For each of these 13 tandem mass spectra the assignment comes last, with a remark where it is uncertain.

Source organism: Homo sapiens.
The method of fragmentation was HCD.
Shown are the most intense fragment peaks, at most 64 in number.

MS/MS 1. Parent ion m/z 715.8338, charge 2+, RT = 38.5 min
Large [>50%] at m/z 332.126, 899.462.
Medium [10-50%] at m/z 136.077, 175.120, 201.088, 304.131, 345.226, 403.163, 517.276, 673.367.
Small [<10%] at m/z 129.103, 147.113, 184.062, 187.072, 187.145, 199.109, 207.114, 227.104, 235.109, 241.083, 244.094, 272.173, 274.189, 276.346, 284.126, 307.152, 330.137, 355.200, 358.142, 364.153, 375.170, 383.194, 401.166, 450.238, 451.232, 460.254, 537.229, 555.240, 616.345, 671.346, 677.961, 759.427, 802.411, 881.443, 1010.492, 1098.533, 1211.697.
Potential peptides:
1. [Gln->pyro-Glu]-QGYAEPEGVGDAVR (99%)
Mods: cyclisation to pyroglutamate on the N-terminus
Chemical formula: C61H91N17O23
Source protein: Metallo-beta-lactamase domain-containing protein 1 (MBLAC1, A4D2B0)
Annotated peaks:
immonium Y	136.077
y1	175.120
int. EG	187.072
int. EP-CO	199.109
int. AE	201.088
int. YA-CO	207.114
int. EP	227.104
int. YA	235.109
int. GDA	244.094
y2	274.189
int. PEG	284.126
a3	304.131
b3	332.126
y3	345.226
int. YAE	364.153
a4	375.170
int. PEGV	383.194
b4	403.163
y9^2+	450.238
y4	460.254
y5	517.276
y6	616.345
y7	673.367
y8	802.411
y9	899.462
y10-H2O	1010.492

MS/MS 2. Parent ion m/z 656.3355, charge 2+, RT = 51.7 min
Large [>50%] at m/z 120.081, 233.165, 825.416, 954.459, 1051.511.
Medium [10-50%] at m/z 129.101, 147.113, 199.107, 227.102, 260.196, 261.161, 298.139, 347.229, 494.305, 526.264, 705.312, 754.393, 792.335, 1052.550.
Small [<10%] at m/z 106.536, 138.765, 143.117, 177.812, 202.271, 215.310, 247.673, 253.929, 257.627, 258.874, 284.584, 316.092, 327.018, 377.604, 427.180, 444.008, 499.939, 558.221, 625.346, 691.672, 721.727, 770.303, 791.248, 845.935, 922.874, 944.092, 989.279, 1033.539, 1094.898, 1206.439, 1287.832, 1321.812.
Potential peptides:
1. FLPEAEMFSLK (99%)
Mods: none
Chemical formula: C62H94N12O17S
Source protein: High affinity cationic amino acid transporter 1 (SLC7A1, P30825)
Annotated peaks:
immonium F	120.081
y1-H2O	129.101
y1	147.113
int. PE-CO	199.107
int. PE	227.102
a2	233.165
y2	260.196
b2	261.161
int. PEA	298.139
y3	347.229
int. PEAE	427.180
y4	494.305
y9^2+	526.264
int. PEAEM	558.221
y5	625.346
y6	754.393
y7	825.416
y8	954.459
y9	1051.511

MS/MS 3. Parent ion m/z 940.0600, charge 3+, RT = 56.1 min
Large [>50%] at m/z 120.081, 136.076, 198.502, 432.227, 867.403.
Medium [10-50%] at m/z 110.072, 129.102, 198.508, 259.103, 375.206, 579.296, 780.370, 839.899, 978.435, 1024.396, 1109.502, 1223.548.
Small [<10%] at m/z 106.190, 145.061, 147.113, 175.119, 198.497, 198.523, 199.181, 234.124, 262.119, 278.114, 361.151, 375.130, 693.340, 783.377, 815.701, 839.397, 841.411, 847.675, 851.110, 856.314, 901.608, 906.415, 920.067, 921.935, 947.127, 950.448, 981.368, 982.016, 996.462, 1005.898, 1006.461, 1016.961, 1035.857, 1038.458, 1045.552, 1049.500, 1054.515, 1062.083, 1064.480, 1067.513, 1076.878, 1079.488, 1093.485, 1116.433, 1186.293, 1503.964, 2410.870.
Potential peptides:
1. GSNFGGGGSYNDFGNYNNQSSNFGPMK with an M+1 precursor (70%)
2. GSNFGGGGSYN[Deamidated]DFGNYNNQSSNFGPMK (10%)
3. GSNFGGGGSYNDFGN[Deamidated]YNNQSSNFGPMK (5%)
Annotated peaks for the leading candidate:
immonium F	120.081
y1-H2O	129.102
immonium Y	136.076
b2	145.061
y1	147.113
int. NF-CO	234.124
b3	259.103
int. NF	262.119
int. YN	278.114
y3	375.206
y4	432.227
y5	579.296
y6	693.340
y7	780.370
y8	867.403
y9-NH3	978.435
b11-NH3	981.368
y10	1109.502
y11	1223.548

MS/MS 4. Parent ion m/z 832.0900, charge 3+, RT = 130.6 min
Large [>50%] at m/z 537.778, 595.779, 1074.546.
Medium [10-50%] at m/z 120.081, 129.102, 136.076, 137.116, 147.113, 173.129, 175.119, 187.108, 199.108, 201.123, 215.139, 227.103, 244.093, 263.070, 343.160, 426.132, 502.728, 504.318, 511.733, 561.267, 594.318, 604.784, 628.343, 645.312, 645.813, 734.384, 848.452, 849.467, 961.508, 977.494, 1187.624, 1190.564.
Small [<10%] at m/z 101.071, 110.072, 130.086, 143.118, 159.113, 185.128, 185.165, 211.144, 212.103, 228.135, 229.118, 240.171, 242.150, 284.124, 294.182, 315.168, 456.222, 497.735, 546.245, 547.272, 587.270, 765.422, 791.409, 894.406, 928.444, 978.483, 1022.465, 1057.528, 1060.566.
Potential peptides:
1. MNYSKNTQIQVLPEGGETPIFK (90%)
Mods: none
Chemical formula: C111H176N28O35S
Source protein: Scinderin (SCIN, Q9Y6U3)
Annotated peaks:
immonium Q	101.071
immonium F	120.081
y1-H2O	129.102
y1-NH3	130.086
immonium Y	136.076
y1	147.113
int. TP	199.108
int. LP	211.144
int. PE	227.103
int. QV	228.135
int. QI	242.150
int. EGG	244.093
int. PEG	284.124
y2	294.182
y4	504.318
y10^2+	537.778
y11^2+	594.318
b10-H2O^2+	595.779
b10^2+	604.784
b11-NH3^2+	645.813
y8	848.452
y9	977.494
y10-NH3	1057.528
y10	1074.546
y11	1187.624
b10-H2O	1190.564

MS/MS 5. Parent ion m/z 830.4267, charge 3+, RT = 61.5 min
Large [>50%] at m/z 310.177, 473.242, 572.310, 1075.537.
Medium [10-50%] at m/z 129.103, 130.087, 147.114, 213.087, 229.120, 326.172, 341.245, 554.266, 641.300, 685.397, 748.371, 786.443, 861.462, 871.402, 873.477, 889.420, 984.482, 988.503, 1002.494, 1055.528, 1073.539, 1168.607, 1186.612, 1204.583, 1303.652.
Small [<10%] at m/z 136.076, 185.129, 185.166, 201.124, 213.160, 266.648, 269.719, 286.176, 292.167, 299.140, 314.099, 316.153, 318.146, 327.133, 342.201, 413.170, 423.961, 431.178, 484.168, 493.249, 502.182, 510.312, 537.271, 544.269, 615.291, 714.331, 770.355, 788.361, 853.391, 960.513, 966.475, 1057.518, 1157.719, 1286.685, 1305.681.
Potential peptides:
1. PDLPMSFTLAIVESDSTIVYYK (99%)
Mods: none
Chemical formula: C115H177N23O36S
Source protein: tRNA-splicing endonuclease subunit Sen15 (TSEN15, Q8WW01)
Annotated peaks:
y1-H2O	129.103
y1-NH3	130.087
immonium Y	136.076
y1	147.114
int. LA	185.129
int. IV-CO	185.166
int. DL-CO	201.124
b2	213.087
int. IV	213.160
int. DL	229.120
int. TLA	286.176
y2-H2O	292.167
int. YY-CO	299.140
y2	310.177
int. VES	316.153
b3	326.172
int. YY	327.133
int. VESD	431.178
y3	473.242
b5	554.266
y4	572.310
b6	641.300
y5	685.397
b7-H2O	770.355
y6	786.443
b7	788.361
b8-H2O	871.402
y7	873.477
b8	889.420
b9-H2O	984.482
y8	988.503
b9	1002.494
b10-H2O	1055.528
y9-H2O	1057.518
b10	1073.539
y9	1075.537
b11-H2O	1168.607
b11	1186.612
y10	1204.583
y11	1303.652

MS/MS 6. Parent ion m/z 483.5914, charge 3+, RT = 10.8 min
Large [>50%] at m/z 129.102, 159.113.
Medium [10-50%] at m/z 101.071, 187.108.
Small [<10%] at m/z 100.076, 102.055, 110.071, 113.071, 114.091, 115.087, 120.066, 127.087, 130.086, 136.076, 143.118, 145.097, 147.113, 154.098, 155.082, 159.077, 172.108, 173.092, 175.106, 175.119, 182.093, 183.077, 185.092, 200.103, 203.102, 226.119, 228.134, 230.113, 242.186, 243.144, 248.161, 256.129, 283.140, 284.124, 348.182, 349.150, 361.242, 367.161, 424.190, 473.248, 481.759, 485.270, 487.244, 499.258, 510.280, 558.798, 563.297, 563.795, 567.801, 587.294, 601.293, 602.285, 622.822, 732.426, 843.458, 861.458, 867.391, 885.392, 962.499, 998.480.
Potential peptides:
1. SVQATTENKELKT (99%)
Mods: none
Chemical formula: C60H105N17O24
Source protein: Delta(3,5)-Delta(2,4)-dienoyl-CoA isomerase, mitochondrial (ECH1, Q13011)
Annotated peaks:
immonium Q	101.071
y1-H2O	102.055
y1	120.066
int. AT-CO	145.097
int. AT-H2O	155.082
a2	159.113
int. QA-CO	172.108
int. AT	173.092
int. TT-CO	175.106
int. TT-H2O	185.092
b2	187.108
int. QA	200.103
int. TT	203.102
int. VQ	228.134
int. LK	242.186
int. NK	243.144
y2	248.161
y3	361.242
y8-NH3^2+	473.248
y8^2+	481.759
int. NKEL	485.270
b5	487.244
y10-H2O^2+	558.798
y10^2+	567.801
y11-H2O^2+	622.822
y6	732.426
y7-H2O	843.458
y7	861.458
y8	962.499

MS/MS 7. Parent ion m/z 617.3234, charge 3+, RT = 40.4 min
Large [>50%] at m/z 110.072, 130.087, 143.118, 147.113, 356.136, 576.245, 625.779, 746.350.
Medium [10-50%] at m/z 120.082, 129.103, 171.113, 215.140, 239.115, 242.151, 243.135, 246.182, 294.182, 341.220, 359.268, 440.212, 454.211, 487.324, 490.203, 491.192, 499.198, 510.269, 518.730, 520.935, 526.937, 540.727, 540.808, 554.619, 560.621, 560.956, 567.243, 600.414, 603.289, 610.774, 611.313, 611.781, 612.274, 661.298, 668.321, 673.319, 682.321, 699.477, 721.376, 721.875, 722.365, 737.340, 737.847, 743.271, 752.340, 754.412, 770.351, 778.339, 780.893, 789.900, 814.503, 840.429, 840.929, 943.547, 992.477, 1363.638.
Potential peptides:
1. GLTHTMEHEDVIQIVK (99%)
Mods: none
Chemical formula: C80H132N22O26S
Source protein: Developmentally-regulated GTP-binding protein 2 (DRG2, P55039)
Annotated peaks:
immonium H	110.072
y1-H2O	129.103
y1-NH3	130.087
a2	143.118
y1	147.113
b2	171.113
int. LT	215.140
int. TH	239.115
int. IQ	242.151
y2	246.182
int. VIQ	341.220
y3	359.268
b8^2+	454.211
y4	487.324
int. HTME	499.198
b5	510.269
b9^2+	518.730
y13^3+	526.937
y9^2+	540.808
y14^3+	560.621
y14^3+ iso1	560.956
b10-H2O^2+	567.243
b10^2+	576.245
y5	600.414
p-H2O^3+	611.313
b11^2+	625.779
b12-H2O^2+	673.319
b12^2+	682.321
y6	699.477
y12^2+	721.376
y12^2+ iso1	721.875
b13-H2O^2+	737.340
b13-NH3^2+	737.847
b13^2+	746.350
b7-H2O	752.340
b7	770.351
y13-H2O^2+	780.893
y13^2+	789.900
y7	814.503
y14^2+	840.429
y14^2+ iso1	840.929
y8	943.547
b12	1363.638

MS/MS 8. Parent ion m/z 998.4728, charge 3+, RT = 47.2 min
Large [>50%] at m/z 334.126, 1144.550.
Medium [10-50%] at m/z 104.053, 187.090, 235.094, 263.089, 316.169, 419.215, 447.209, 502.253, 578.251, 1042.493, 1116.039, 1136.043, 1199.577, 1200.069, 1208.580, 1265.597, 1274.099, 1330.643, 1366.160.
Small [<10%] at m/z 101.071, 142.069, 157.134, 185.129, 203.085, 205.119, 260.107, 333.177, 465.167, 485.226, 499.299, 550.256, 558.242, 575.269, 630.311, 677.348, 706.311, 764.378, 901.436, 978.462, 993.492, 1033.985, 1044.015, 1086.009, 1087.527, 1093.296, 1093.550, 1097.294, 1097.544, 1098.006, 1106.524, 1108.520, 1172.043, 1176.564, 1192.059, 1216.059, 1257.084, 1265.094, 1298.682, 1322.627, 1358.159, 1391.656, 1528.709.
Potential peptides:
1. MMALMQGGSTGSLSLHNTFQHSSSGLQSV (99%)
Mods: none
Chemical formula: C124H201N37O43S3
Source protein: Chromodomain-helicase-DNA-binding protein 8 (CHD8, Q9HCK8)
Annotated peaks:
immonium Q	101.071
immonium M	104.053
int. AL-CO	157.134
int. AL	185.129
int. MA	203.085
y2	205.119
a2	235.094
int. MQ	260.107
b2	263.089
int. MAL	316.169
y3	333.177
b3	334.126
a4	419.215
b4	447.209
a5	550.256
b5	578.251
y12-H2O^2+	630.311
y7	677.348
b6	706.311
y8	764.378
y9	901.436
y19^2+	993.492
y20^2+	1044.015
y21^2+	1087.527
y22^2+	1116.039
y23-NH3^2+	1136.043
y23^2+	1144.550
y11	1176.564
y24-H2O^2+	1199.577
y24-NH3^2+	1200.069
y24^2+	1208.580
y25-H2O^2+	1265.094
y25-NH3^2+	1265.597
y25^2+	1274.099
y26^2+	1330.643
y27^2+	1366.160
y13	1391.656
y14	1528.709

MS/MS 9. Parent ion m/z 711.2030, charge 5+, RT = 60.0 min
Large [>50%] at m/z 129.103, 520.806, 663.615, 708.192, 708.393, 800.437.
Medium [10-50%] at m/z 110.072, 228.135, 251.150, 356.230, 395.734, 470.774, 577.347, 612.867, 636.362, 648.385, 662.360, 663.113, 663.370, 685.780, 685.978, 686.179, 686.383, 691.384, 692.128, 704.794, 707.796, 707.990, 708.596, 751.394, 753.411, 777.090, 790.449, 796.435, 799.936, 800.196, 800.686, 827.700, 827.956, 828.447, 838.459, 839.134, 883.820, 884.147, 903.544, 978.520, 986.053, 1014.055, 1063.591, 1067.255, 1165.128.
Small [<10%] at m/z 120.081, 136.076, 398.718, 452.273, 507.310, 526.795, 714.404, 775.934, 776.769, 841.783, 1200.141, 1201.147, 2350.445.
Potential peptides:
1. KVQPTHVIHLAAMVGGLFRNIKYNLDFWRK (90%)
Mods: none
Chemical formula: C166H259N47O38S
Source protein: GDP-L-fucose synthase (GFUS, Q13630)
Annotated peaks:
immonium H	110.072
immonium F	120.081
y1-H2O	129.103
immonium Y	136.076
int. GGL	228.135
b3	356.230
b7^2+	395.734
b8^2+	452.273
b9^2+	520.806
b10^2+	577.347
b11^2+	612.867
y4	636.362
b12^2+	648.385
b6	691.384
p-NH3^5+	707.796
y5	751.394
y20^3+	800.437
y22^3+	883.820
y22^3+ iso1	884.147
b8	903.544
y7	978.520
y16^2+	1014.055
y17^2+	1063.591
y20^2+	1200.141

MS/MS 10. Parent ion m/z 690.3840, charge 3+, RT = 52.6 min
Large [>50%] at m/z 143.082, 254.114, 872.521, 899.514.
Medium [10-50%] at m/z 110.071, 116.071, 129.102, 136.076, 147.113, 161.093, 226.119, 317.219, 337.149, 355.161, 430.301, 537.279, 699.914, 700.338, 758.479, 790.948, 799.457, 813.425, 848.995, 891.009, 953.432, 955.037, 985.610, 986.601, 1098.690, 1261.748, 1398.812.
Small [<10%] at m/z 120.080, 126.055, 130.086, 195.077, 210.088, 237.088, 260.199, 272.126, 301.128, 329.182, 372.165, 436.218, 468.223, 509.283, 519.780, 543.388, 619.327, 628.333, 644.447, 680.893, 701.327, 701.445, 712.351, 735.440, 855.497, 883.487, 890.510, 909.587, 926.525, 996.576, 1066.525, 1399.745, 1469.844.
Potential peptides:
1. [Acetyl]-TQTVQAHYILNGGTLLGLK (99%)
Mods: acetylation on the N-terminus
Chemical formula: C93H153N25O28
Source protein: Alpha-2-macroglobulin (A2M, P01023)
Annotated peaks:
immonium H	110.071
a1	116.071
y1-H2O	129.102
y1-NH3	130.086
immonium Y	136.076
y1	147.113
b2-H2O	254.114
y2	260.199
b2	272.126
int. HY	301.128
y3	317.219
int. QTV	329.182
b3-H2O	355.161
int. AHY	372.165
y4	430.301
y5	543.388
y6	644.447
y13^2+	699.914
y7	701.445
y14^2+	735.440
y8	758.479
y15-NH3^2+	790.948
y15^2+	799.457
y16^2+	848.995
y9-NH3	855.497
y9	872.521
y17-H2O^2+	890.510
y17-NH3^2+	891.009
y17^2+	899.514
b8-H2O	953.432
y18-NH3^2+	955.037
y10	985.610
b9-H2O	1066.525
y11	1098.690
y12	1261.748
y13	1398.812
y14	1469.844

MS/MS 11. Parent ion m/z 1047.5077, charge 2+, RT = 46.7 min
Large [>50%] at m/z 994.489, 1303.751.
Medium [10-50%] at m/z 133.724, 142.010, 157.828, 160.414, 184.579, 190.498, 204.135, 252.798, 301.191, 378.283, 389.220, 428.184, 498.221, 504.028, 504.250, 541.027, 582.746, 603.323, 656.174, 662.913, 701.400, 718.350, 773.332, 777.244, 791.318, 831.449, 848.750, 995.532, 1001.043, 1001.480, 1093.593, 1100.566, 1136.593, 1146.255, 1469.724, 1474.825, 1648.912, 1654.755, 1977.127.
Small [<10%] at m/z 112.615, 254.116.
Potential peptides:
1. PSSSSSSGNPLVYLDVDANGK (90%)
Mods: none
Chemical formula: C88H140N24O35
Source protein: Peptidyl-prolyl cis-trans isomerase F, mitochondrial (PPIF, P30405)
Annotated peaks:
y2	204.135
b3-H2O	254.116
y4	389.220
b5-H2O	428.184
y5	504.250
y6	603.323
y7	718.350
b9	791.318
y9	994.489
b11	1001.480

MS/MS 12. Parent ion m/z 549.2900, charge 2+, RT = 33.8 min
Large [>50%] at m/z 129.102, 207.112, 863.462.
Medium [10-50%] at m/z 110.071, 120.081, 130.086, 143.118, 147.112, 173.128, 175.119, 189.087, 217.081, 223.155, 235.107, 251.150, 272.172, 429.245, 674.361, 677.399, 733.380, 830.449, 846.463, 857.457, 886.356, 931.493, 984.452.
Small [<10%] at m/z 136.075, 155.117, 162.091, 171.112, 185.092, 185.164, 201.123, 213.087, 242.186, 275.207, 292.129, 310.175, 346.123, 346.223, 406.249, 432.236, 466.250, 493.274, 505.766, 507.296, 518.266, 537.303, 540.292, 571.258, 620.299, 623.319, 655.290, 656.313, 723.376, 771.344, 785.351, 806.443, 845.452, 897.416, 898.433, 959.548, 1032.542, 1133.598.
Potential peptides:
1. SFGEGLTMKK (90%)
Mods: none
Chemical formula: C48H80N12O15S
Source protein: Tetratricopeptide repeat protein 7A (TTC7A, Q9ULT0)
Annotated peaks:
immonium F	120.081
y1-H2O	129.102
y1-NH3	130.086
y1	147.112
a2	207.112
b2	235.107
y2	275.207
b3	292.129
y3	406.249
y8^2+	432.236
y9^2+	505.766
y4	507.296
y6	677.399
y7	806.443
y8-H2O	845.452
y8	863.462

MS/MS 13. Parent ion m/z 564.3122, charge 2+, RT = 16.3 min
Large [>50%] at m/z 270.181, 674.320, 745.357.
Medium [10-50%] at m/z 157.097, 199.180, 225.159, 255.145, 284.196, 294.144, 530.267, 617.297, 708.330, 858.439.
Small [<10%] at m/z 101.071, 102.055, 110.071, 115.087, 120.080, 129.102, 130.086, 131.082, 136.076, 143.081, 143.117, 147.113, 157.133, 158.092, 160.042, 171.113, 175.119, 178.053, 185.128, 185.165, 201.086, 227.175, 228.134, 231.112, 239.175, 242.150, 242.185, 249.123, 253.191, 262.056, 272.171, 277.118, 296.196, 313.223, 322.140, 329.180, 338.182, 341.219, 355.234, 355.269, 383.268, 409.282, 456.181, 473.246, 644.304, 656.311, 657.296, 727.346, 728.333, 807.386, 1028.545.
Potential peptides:
1. [Carbamyl]-LLLAGSGGSGPR (99%)
Mods: carbamylation on the N-terminus
Chemical formula: C47H82N16O16
Source protein: Activin receptor type-1B (ACVR1B, P36896)
Annotated peaks:
a1	129.102
b1	157.097
int. LA-CO	157.133
y1-NH3	158.092
y1	175.119
int. LA	185.128
int. LL-CO	199.180
int. LL	227.175
int. LAG	242.150
a2	242.185
y2-NH3	255.145
b2	270.181
y2	272.171
int. LAGS	329.180
int. LLAG	355.234
a3	355.269
b3	383.268
y5	473.246
y6	530.267
y7	617.297
y8-H2O	656.311
y8-NH3	657.296
y8	674.320
y9-H2O	727.346
y9-NH3	728.333
y9	745.357
y10	858.439